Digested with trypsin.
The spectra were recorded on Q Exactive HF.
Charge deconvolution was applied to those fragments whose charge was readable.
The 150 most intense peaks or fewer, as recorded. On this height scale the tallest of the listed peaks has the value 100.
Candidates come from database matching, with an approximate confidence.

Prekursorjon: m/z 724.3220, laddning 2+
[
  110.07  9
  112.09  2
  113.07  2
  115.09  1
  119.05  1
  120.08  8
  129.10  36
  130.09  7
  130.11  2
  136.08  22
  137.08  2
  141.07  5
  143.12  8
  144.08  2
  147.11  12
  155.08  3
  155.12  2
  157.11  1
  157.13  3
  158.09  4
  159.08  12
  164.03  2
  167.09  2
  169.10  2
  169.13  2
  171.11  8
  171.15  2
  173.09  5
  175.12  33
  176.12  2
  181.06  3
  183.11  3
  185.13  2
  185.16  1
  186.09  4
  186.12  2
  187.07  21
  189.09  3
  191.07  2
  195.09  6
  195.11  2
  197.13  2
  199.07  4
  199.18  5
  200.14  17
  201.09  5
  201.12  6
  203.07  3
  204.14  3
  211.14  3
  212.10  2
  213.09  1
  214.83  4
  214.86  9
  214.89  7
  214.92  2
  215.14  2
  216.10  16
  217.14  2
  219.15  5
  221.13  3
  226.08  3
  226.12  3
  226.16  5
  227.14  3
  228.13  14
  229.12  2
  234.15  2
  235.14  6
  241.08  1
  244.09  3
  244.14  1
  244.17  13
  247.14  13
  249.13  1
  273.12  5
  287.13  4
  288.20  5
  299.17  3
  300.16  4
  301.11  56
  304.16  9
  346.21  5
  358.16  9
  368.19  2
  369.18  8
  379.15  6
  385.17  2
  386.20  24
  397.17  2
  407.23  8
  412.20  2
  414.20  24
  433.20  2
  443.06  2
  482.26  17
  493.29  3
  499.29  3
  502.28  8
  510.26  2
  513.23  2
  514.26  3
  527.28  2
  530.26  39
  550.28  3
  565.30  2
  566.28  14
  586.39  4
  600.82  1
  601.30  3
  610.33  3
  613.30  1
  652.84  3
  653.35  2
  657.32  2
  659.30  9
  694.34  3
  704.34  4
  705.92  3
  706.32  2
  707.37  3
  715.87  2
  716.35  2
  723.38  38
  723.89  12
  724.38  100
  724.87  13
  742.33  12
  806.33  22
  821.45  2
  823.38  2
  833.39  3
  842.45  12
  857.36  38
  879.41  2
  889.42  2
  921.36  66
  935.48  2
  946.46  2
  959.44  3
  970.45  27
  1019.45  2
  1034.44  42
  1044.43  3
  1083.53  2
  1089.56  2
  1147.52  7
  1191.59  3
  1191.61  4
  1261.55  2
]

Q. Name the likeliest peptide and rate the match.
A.
1) GENLIDM(ox)EPEER, probability 99%

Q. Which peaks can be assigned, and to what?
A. 175.12 [y1]; 304.16 [y2]; 433.20 [y3]; 530.26 [y4]; 659.30 [y5]; 806.33 [y6]; 921.36 [y7]; 1034.44 [y8]; 187.07 [b2]; 301.11 [b3]; 414.20 [b4]; 527.28 [b5]; 157.11 [y1-H2O]; 158.09 [y1-NH3]; 287.13 [y2-NH3]; 513.23 [y4-NH3]; 742.33 [y6-CH4SO]; 857.36 [y7-CH4SO]; 970.45 [y8-CH4SO]; 1083.53 [y9-CH4SO]; 397.17 [b4-NH3]; 510.26 [b5-NH3]; 159.08 [a2]; 273.12 [a3]; 386.20 [a4]; 499.29 [a5]; 112.09 [R-NH3 immonium]; 176.12 [y1 isotope]

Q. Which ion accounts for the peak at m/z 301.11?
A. m/z 301.11, ion b3, the first 3 residues (GEN), charge 1+.

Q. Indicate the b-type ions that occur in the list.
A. b2, b3, b4 and b5.